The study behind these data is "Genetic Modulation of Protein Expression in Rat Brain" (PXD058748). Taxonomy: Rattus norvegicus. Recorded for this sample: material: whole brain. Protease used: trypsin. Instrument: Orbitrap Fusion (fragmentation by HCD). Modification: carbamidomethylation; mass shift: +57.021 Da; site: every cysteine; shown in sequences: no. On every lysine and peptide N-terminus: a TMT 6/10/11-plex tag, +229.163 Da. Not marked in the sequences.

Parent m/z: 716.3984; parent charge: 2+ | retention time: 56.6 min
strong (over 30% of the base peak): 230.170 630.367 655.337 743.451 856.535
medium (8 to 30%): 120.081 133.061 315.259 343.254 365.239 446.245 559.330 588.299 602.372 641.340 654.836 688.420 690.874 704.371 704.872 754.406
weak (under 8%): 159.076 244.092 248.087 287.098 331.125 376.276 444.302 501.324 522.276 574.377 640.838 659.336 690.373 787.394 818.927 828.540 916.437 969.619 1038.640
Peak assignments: y1 133.061 | int. SA 159.076 | tag ion 230.170 | int. AGD 244.092 | y2 248.087 | y3-18 287.098 | int. SAGD 331.125 | b2 446.245 | b3 559.330 | a4 602.372 | b4 630.367 | b5 743.451 | a6 828.540 | b6 856.535 | b7 969.619 | b8-18 1038.640
Top candidate: TDLALILSAGDN
ID confidence: 99%
Molecular formula: C59[13C]4H107N14[15N]O22
Theoretical neutral mass: 1430.7820 Da
Species: Rattus norvegicus